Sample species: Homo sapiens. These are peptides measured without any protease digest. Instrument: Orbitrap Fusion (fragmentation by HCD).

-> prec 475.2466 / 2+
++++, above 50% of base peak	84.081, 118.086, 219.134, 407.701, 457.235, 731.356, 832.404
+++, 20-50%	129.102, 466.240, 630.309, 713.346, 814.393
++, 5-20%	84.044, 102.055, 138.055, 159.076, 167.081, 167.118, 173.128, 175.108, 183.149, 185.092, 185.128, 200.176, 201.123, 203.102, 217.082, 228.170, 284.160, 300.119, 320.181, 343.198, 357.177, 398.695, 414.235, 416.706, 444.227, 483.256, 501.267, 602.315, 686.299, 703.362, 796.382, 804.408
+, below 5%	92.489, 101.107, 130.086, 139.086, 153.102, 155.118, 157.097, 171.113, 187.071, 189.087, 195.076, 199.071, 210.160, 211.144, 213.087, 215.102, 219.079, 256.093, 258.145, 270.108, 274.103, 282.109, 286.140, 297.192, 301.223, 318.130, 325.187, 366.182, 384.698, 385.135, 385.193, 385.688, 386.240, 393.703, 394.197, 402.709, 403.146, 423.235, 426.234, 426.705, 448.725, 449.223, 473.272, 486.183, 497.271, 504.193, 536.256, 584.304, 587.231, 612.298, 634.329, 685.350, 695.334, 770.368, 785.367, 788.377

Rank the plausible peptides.
KVDASETTV
Est. probability: 0.99

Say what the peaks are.
118.086 y1
219.134 y2
320.181 y3
449.223 y4
536.256 y5
228.170 b2
343.198 b3
414.235 b4
501.267 b5
630.309 b6
731.356 b7
366.182 b7++
832.404 b8
416.706 b8++
201.123 y2-H2O
210.160 b2-H2O
211.144 b2-NH3
325.187 b3-H2O
483.256 b5-H2O
612.298 b6-H2O
713.346 b7-H2O
357.177 b7-H2O++
814.393 b8-H2O
407.701 b8-H2O++
101.107 a1
200.176 a2
386.240 a4
473.272 a5
602.315 a6
703.362 a7
804.408 a8
466.240 precursor-H2O++
159.076 internal AS
175.108 internal TT-CO
185.092 internal TT-H2O
187.071 internal DA
189.087 internal SE-CO
199.071 internal SE-H2O
203.102 internal TT
215.102 internal VD
217.082 internal SE
256.093 internal DAS-H2O
274.103 internal DAS
286.140 internal VDA
300.119 internal SET-H2O
318.130 internal SET
403.146 internal DASE
84.044 imm(E-H2O)
84.081 imm(K-NH3)
102.055 imm(E)